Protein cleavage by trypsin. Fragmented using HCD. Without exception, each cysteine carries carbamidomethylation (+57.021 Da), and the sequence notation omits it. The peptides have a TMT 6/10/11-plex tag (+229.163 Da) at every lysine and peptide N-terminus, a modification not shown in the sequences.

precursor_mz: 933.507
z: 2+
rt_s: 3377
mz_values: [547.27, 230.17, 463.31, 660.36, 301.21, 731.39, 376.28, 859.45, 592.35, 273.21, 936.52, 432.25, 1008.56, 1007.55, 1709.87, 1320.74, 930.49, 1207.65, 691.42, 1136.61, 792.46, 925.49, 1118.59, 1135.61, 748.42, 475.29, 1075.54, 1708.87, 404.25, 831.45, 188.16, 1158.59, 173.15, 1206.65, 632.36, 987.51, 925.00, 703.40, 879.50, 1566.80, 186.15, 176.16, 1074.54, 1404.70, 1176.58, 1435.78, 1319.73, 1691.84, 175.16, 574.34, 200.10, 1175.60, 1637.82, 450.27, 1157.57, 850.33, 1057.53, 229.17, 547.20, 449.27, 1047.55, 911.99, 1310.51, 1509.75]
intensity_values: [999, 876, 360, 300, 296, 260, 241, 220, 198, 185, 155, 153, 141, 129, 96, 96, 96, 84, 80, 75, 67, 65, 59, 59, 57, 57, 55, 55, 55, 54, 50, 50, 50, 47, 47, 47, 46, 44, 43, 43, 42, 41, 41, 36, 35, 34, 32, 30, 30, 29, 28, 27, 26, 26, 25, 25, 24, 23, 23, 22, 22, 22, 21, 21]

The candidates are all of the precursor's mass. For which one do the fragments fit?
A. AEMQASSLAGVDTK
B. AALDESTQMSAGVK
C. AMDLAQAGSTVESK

Answer C: AMDLAQAGSTVESK. Matched b and y ions by option: 7 for A, 3 for B and 21 for C.

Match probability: 0.99
Fragment ions:
y1 376.28
y2 463.31
y3 592.35
y4 691.42
y5 792.46
y6 879.50
y7 936.52
y8 1007.55
y9 1135.61
y10 1206.65
y11 1319.73
b1 301.21
b2 432.25
b3 547.27
b4 660.36
b5 731.39
b6 859.45
b7 930.49
b8 987.51
b9 1074.54
b10 1175.60
y3-H2O 574.34
y9-NH3 1118.59
b10-H2O 1157.57
a1 273.21
a2 404.25
a4 632.36
a5 703.40
a6 831.45
precursor-NH3²⁺ 925.00
int(AQ) 200.10
intact tag 230.17
precursor-NH3²⁺ isotope 925.49
y8 isotope 1008.56
y9 isotope 1136.61